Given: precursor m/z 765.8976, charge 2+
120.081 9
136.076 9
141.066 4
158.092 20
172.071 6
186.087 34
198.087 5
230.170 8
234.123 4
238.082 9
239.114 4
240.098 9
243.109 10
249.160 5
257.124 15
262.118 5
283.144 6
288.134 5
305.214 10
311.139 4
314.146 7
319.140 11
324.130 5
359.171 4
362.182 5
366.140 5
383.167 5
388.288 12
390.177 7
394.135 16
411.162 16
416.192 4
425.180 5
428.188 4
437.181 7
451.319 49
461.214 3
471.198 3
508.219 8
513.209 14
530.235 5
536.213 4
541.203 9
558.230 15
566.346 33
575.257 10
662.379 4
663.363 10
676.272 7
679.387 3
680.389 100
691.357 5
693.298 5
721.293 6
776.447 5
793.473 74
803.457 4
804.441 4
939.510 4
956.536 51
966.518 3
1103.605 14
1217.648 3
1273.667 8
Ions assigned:
ion	m/z
imm F	120.081
imm Y	136.076
a2	158.092
int. GN	172.071
b2	186.087
int. NF-CO	234.123
b3-H2O	239.114
b3-NH3	240.098
int. AGN	243.109
b3	257.124
int. NF	262.118
int. FY-CO	283.144
tag ion	305.214
int. FY	311.139
b4	314.146
int. GNF	319.140
int. AGNF	390.177
b5-NH3	411.162
int. NFY	425.180
b5	428.188
y1	451.319
b6-NH3	558.230
y2	566.346
b6	575.257
y3-H2O	662.379
y3-NH3	663.363
y3	680.389
b7-NH3	721.293
y4-NH3	776.447
y4	793.473
y5-NH3	939.510
y5	956.536
y6	1103.605
y7	1217.648
Proposed peptides: {"NAAGNFYINDK[+304.2071]": "secure, 99%"}
Modified residues: a TMTpro tag on K11
Elemental formula: C62[13C]7H104N16[15N]2O21
Calculated monoisotopic mass: 1529.7799 Da
Error: +0.5 ppm
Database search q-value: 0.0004
Neutral mass: 1529.781 Da
Order not fixed by the main ion series: N1-A2

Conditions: The sample originates from Rattus norvegicus. The peptides come from proteins digested with trypsin. The peptides were measured on Q Exactive HF.